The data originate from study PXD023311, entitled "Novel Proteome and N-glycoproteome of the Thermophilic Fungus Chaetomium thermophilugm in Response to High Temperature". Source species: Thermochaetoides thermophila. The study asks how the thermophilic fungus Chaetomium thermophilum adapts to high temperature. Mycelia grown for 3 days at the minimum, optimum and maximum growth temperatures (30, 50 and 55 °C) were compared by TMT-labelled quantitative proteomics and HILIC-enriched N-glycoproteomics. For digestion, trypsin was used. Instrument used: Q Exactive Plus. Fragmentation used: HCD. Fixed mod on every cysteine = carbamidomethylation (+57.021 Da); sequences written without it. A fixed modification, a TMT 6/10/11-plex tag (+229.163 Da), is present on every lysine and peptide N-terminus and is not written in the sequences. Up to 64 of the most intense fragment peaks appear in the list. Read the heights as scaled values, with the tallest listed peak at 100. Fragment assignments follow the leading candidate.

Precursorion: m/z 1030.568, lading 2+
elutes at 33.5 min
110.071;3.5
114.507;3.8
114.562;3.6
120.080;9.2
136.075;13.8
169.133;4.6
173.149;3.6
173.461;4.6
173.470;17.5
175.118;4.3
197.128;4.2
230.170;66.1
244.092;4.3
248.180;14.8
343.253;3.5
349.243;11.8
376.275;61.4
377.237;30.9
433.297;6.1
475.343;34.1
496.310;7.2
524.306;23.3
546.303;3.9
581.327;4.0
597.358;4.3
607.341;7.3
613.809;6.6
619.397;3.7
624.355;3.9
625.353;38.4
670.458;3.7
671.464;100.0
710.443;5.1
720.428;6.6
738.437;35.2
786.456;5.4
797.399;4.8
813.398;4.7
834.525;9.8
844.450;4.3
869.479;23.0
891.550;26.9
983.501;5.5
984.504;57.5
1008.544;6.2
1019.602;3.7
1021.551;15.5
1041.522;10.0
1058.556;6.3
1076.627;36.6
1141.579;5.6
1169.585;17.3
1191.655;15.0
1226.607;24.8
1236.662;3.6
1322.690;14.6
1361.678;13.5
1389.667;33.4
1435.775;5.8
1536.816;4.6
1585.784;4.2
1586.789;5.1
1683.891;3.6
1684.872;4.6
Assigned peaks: y1 +K = 376.275; y2 +V = 475.343; y4 +PV = 671.464; y5 +Y = 834.525; y6 +G = 891.550; y7 +Q = 1019.602; y8 +G = 1076.627; y9 +D = 1191.655; y10 +M = 1322.690; y11 +L = 1435.775; y12 +T = 1536.816; y13 +F = 1683.891; b1 +F = 377.237; b2 +F = 524.306; b3 +T = 625.353; b4 +L = 738.437; b5 +M = 869.479; b6 +D = 984.504; b7 +G = 1041.522; b8 +Q = 1169.585; b9 +G = 1226.607; b10 +Y = 1389.667; b12 +PV = 1585.784; b3-H2O = 607.341; b4-H2O = 720.428; a1 = 349.243; a2 = 496.310; a3 = 597.358; a4 = 710.443; a10 = 1361.678; parent-H2O^2 = 1021.551; int. PV-CO = 169.133; int. PV = 197.128; imm F = 120.080; imm Y = 136.075; whole tag = 230.170; b12+i = 1586.789
Potential peptides: {"FFTLMDGQGYPVVK": "99%"}
Modifications: only the fixed ones; Monoisotopic mass: 2059.1218 Da; Backbone bonds with an ion: 12 of 13; Protein: COP9 signalosome complex subunit 1 (CTHT_0024380, G0S5D1); Organism: Chaetomium thermophilum; Precursor neutral mass: 2059.121 Da; Order not fixed by the main ion series: P11-V12